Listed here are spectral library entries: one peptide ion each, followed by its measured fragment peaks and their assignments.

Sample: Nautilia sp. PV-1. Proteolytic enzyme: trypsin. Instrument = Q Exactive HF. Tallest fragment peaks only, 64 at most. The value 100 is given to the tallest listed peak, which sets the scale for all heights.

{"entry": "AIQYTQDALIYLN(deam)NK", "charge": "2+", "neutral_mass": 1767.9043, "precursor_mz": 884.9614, "ms2": [[101.071, 41, "Q immonium"], [120.081, 66], [129.102, 26, "y1-H2O"], [130.085, 7, "y1-NH3"], [136.076, 19, "Y immonium"], [147.112, 10, "y1"], [157.133, 63, "a2"], [173.128, 54], [175.119, 7], [185.128, 35, "b2"], [201.123, 26], [242.149, 9, "int(IQ)"], [249.123, 9], [261.154, 32, "y2"], [264.134, 20, "int(QY-CO)"], [270.144, 6], [277.117, 20], [292.127, 11, "int(QY)"], [303.348, 21], [313.186, 80, "b3"], [341.218, 6], [375.166, 8, "int(QYT-H2O)"], [376.181, 44, "y3"], [390.206, 7], [393.174, 8, "int(QYT)"], [412.254, 10], [413.237, 6, "int(DALI)"], [416.175, 8, "int(TQDA)"], [454.227, 7], [476.248, 9, "b4"], [489.266, 44, "y4"], [529.260, 8], [575.288, 7], [577.295, 9, "b5"], [600.332, 29], [635.300, 9, "y5-NH3"], [646.324, 11], [652.328, 100, "y5"], [690.269, 7], [707.405, 8], [713.419, 6], [740.323, 6], [747.374, 11], [765.410, 40, "y6"], [783.889, 23, "y13-H2O^2"], [805.405, 9], [841.507, 8], [852.946, 8], [876.435, 10, "prec-NH3^2"], [878.494, 24, "y7"], [949.532, 30, "y8"], [1004.500, 8, "b9"], [1060.510, 12], [1061.501, 8], [1064.567, 39, "y9"], [1131.548, 29], [1175.588, 8, "y10-NH3"], [1192.616, 26, "y10"], [1195.076, 10], [1243.633, 9], [1244.627, 21], [1293.661, 45, "y11"], [1381.683, 10], [1456.725, 40, "y12"]]}
Posterior probability: 95%